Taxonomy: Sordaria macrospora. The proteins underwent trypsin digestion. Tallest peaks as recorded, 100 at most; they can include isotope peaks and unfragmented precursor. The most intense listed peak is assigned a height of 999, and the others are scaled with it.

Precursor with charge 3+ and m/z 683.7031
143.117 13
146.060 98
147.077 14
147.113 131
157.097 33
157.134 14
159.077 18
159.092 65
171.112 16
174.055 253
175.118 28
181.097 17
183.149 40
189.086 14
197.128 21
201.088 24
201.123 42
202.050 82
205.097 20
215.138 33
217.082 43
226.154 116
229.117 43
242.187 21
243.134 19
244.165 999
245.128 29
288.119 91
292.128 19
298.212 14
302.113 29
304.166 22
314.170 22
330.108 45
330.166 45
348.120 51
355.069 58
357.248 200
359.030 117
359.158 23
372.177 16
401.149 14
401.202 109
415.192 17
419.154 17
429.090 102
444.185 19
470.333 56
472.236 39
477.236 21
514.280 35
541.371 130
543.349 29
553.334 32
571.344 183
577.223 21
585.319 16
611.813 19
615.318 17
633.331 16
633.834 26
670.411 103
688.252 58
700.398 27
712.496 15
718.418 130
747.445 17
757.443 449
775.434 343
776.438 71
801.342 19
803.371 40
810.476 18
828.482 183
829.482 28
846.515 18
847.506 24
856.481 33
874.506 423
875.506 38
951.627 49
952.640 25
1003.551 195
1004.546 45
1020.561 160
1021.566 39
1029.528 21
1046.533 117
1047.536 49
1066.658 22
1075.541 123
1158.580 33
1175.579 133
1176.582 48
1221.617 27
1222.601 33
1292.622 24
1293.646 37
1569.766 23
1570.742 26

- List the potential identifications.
    KLTEVFGVEW[+31.9898]ASEAIIPK	fairly confident

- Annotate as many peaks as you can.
  147.11  y1
157.10  int(GV)
159.08  int(AS)
159.09  imm(W)
189.09  int(SE-CO)
197.13  int(LT-H2O)
201.09  int(EA)
201.12  int(EV-CO)
205.10  int(FG)
215.14  int(LT)
217.08  int(SE)
226.15  y2-H2O
229.12  int(EV)
242.19  b2
244.17  y2
288.12  int(ASE)
298.21  int(AII)
304.17  int(VFG)
314.17  int(EAI)
330.11  int(EW[+31.9898]-H2O)
330.17  int(TEV)
348.12  int(EW[+31.9898])
357.25  y3
359.16  int(ASEA)
401.20  int(SEAI)
419.15  int(EW[+31.9898]A)
470.33  y4
477.24  int(TEVF)
541.37  y5
543.35  a5
553.33  b5-H2O
571.34  b5
670.41  y6
700.40  b6-H2O
718.42  b6
757.44  y7
775.43  b7
776.44  b7+i
810.48  y8-H2O
828.48  y8
829.48  y8+i
856.48  b8-H2O
874.51  b8
875.51  b8+i
1003.55  b9
1004.55  b9+i
1029.53  y9-NH3
1046.53  y9
1047.54  y9+i
1158.58  y10-NH3
1175.58  y10
1176.58  y10+i
1221.62  b10